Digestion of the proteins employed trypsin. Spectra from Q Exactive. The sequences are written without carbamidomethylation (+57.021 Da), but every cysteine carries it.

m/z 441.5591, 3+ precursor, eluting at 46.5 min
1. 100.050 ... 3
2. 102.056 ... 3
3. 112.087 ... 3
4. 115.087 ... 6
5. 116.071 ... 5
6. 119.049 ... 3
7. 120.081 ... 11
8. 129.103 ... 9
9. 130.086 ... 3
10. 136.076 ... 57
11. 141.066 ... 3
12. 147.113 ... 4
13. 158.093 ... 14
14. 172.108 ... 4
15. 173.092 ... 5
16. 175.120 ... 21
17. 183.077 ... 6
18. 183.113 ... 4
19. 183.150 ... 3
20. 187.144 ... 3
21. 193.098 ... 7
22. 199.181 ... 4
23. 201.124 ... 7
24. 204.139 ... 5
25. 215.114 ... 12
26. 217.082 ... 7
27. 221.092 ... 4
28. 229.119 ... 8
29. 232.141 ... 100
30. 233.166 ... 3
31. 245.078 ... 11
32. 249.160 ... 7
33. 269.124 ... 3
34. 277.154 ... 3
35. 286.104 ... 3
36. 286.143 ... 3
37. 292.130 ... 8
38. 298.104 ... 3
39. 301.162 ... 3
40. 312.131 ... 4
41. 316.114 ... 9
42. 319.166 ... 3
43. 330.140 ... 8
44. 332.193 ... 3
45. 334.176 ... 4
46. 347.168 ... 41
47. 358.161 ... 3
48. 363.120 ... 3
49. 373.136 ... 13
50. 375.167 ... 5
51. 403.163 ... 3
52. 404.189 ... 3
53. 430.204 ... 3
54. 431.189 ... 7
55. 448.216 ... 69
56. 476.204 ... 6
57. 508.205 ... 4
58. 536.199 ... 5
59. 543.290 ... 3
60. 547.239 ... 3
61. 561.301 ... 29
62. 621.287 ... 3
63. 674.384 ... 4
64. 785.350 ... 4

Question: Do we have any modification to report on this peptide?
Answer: Yes, the following: deamidation on N10.

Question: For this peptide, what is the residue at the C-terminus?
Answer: It is arginine (R).

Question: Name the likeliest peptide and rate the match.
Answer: LDEAGYIITN(deam)GR
Conf.: confident

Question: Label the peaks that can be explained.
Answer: y2 232.141 | y4 448.216 | immonium Y 136.076 | y3 347.168 | y5 561.301 | y1 175.120 | y1-NH3 158.093 | int. DEAG 373.136 | y2-NH3 215.114 | int. DE 245.078 | int. DEA 316.114 | b2 229.119 | y3-NH3 330.140 | int. AGY 292.130 | int. GY-CO 193.098 | a2 201.124 | int. YI-CO 249.160 | int. TN(deam) 217.082 | y4-NH3 431.189 | int. GYI 334.176 | y6 674.384 | int. GY 221.092 | immonium R-NH3 112.087 | int. DEA-H2O 298.104 | immonium E 102.056 | y5-H2O 543.290 | b3 358.161 | y4-H2O 430.204 | int. YI 277.154

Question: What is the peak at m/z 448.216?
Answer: The peak at m/z 448.216 belongs to y4, i.e. the last 4 residues (TNGR), charge 1+.